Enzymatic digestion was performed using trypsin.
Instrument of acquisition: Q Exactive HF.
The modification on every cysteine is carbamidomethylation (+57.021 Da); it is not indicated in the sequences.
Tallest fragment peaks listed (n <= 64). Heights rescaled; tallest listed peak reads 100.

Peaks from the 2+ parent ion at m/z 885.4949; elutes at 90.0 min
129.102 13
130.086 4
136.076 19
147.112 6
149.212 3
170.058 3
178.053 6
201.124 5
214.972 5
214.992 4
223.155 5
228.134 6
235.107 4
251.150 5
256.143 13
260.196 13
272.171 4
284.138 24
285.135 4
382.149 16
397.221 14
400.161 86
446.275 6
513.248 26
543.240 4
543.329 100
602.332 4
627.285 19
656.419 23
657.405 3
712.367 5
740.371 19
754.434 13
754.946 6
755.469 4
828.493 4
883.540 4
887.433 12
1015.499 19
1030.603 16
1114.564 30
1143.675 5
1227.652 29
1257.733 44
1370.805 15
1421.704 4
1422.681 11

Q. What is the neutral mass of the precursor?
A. Multiplying (m/z − 1.00728) by 2 gives a neutral mass of 1768.975 Da.

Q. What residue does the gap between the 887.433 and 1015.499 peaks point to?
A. Subtraction gives 128.066, which matches the residue mass of glutamine (Q) (128.059).

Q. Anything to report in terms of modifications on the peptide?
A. No, none to report.

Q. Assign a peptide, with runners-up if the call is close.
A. DFHINLFQVLPWLK (prob. 0.99)

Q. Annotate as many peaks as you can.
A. y1-H2O 129.102, y1-NH3 130.086, y1 147.112, int HI-CO 223.155, int IN 228.134, a2 235.107, int HI 251.150, int PW-CO 256.143, y2 260.196, int PW 284.138, int FH 285.135, b3-H2O 382.149, int LPW 397.221, b3 400.161, y3 446.275, b4 513.248, y4 543.329, b5 627.285, y5 656.419, b6 740.371, y12++ 754.434, y6 755.469, y7 883.540, b7 887.433, b8 1015.499, y8 1030.603, b9 1114.564, y9 1143.675, b10 1227.652, y10 1257.733, y11 1370.805

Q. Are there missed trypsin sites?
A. No, none.

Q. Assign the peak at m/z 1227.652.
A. Assignment for m/z 1227.652: b10, i.e. the first 10 residues (DFHINLFQVL), charge 1+.

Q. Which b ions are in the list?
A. b3, b4, b5, b6, b7, b8, b9 and b10.

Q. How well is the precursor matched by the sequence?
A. The error is +5.0 ppm, given a calculated m/z of 885.4905.